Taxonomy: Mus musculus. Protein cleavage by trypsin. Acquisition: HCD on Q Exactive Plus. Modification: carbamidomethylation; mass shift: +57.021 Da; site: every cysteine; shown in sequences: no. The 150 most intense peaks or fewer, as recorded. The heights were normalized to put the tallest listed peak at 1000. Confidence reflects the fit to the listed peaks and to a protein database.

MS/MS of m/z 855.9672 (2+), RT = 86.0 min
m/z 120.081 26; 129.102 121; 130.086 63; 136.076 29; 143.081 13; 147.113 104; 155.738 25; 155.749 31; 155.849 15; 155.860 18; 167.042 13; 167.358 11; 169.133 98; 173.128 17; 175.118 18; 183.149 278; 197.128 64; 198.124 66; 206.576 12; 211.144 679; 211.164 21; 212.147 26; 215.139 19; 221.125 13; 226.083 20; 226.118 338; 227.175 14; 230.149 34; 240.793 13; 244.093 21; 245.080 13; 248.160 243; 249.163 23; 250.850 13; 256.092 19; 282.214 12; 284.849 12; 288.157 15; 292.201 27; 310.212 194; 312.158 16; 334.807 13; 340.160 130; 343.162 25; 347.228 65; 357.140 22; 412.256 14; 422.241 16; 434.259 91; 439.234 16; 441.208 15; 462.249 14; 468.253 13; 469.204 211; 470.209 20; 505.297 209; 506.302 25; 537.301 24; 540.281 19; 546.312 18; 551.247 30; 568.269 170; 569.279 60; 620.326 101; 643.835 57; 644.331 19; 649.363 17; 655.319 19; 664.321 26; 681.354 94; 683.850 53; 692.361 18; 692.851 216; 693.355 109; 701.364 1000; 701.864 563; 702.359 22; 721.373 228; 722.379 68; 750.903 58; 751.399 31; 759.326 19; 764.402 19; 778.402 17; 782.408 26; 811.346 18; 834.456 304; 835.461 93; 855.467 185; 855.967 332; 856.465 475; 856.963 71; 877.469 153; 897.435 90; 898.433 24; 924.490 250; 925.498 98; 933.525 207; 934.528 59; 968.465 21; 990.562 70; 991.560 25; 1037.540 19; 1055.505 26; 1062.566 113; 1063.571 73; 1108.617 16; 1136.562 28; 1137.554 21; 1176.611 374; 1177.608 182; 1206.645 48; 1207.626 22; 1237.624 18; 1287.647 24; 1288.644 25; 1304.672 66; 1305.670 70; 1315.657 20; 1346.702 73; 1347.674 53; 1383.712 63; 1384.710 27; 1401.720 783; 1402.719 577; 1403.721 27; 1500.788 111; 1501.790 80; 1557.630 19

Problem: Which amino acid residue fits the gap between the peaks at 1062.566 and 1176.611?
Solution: The residue mass of asparagine (N) is 114.043, which matches the gap of 114.045.

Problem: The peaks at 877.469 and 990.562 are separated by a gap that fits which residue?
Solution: They sit 113.093 apart, and that matches leucine or isoleucine (L/I) (residue mass 113.084).

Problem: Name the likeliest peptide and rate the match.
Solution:
- LPVPQNEVITDASVTK | 0.99

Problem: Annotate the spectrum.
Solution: [(129.10, "y1-H2O"), (130.09, "y1-NH3"), (147.11, "y1"), (169.13, "internal-PV-CO"), (183.15, "a2"), (197.13, "internal-PV"), (198.12, "internal-PQ-CO"), (211.14, "b2"), (212.15, "b2 M+1"), (215.14, "internal-IT"), (226.08, "internal-NE-H2O"), (226.12, "internal-PQ"), (230.15, "y2-H2O"), (244.09, "internal-NE"), (248.16, "y2"), (249.16, "y2 M+1"), (282.21, "a3"), (288.16, "internal-SVT"), (292.20, "b3-H2O"), (310.21, "b3"), (340.16, "internal-PQN"), (343.16, "internal-NEV"), (347.23, "y3"), (422.24, "internal-PVPQ"), (434.26, "y4"), (469.20, "internal-PQNE"), (470.21, "internal-PQNE M+1"), (505.30, "y5"), (506.30, "y5 M+1"), (568.27, "internal-PQNEV"), (620.33, "y6"), (643.84, "y12-H2O²⁺"), (644.33, "y12-H2O²⁺ M+1"), (649.36, "b6"), (681.35, "internal-PQNEVI"), (692.36, "y13-H2O²⁺"), (692.85, "y13-NH3²⁺"), (693.36, "y13-NH3²⁺ M+1"), (701.36, "y13²⁺"), (701.86, "y13²⁺ M+1"), (721.37, "y7"), (722.38, "y7 M+1"), (750.90, "y14²⁺"), (751.40, "y14²⁺ M+1"), (778.40, "b7"), (834.46, "y8"), (835.46, "y8 M+1"), (855.97, "parent²⁺"), (856.47, "parent²⁺ M+1"), (856.96, "parent²⁺ M+2"), (877.47, "b8"), (933.53, "y9"), (934.53, "y9 M+1"), (990.56, "b9"), (991.56, "b9 M+1"), (1062.57, "y10"), (1063.57, "y10 M+1"), (1176.61, "y11"), (1177.61, "y11 M+1"), (1206.65, "b11"), (1287.65, "y12-NH3"), (1288.64, "y12-NH3 M+1"), (1304.67, "y12"), (1305.67, "y12 M+1"), (1346.70, "b13-H2O"), (1347.67, "b13-NH3"), (1383.71, "y13-H2O"), (1384.71, "y13-H2O M+1"), (1401.72, "y13"), (1402.72, "y13 M+1"), (1403.72, "y13 M+2"), (1500.79, "y14"), (1501.79, "y14 M+1")]

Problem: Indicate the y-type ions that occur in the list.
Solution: y1, y2, y3, y4, y5, y6, y7, y8, y9, y10, y11, y12, y13 and y14.

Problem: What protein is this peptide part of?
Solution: Echinoderm microtubule-associated protein-like 4 (Eml4, Q3UMY5), residues 879 to 894.

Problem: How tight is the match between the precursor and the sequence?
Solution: The calculated m/z equals 855.9673; accordingly, the error equals -0.1 ppm.

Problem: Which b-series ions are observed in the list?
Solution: b2, b3, b6, b7, b8, b9 and b11.